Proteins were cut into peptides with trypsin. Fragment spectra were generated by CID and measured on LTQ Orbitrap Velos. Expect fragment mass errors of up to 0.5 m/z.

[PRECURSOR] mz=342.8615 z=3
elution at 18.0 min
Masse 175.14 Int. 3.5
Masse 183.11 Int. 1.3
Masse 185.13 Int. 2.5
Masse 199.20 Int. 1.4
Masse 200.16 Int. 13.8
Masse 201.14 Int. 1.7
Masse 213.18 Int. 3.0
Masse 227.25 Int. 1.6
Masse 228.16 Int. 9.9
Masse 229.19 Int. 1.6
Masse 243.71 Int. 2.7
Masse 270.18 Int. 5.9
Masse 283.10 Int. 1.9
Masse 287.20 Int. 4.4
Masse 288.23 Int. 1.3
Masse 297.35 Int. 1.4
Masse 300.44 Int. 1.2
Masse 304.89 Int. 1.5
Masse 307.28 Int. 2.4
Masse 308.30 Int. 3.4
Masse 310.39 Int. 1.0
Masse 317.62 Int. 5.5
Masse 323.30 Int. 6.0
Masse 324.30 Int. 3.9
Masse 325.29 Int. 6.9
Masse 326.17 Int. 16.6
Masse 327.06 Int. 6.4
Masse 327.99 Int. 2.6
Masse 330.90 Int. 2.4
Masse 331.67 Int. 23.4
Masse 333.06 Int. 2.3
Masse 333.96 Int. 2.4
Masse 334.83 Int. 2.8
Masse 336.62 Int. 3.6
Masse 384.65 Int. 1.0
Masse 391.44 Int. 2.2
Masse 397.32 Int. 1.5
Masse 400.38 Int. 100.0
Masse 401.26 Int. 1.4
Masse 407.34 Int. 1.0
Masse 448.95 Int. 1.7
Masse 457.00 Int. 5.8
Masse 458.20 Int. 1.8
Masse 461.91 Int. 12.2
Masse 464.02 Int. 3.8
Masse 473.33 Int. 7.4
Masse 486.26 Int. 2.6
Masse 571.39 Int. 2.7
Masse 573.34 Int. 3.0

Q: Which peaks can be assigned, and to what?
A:
y1	175.14
a2 or y3(2+)	200.16
b2	228.16
y4(2+)	243.71
y5(2+)	287.20
y7(2+)	400.38
y4	486.26
y5	573.34

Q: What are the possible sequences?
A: NLILSSHSR (0.98)

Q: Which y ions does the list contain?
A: y1, y4, y5 and y7.

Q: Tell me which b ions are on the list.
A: b2.

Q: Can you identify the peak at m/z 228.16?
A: m/z 228.16: b2, the first 2 residues (NL), charge 1+.

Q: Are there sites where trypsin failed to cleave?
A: It has none.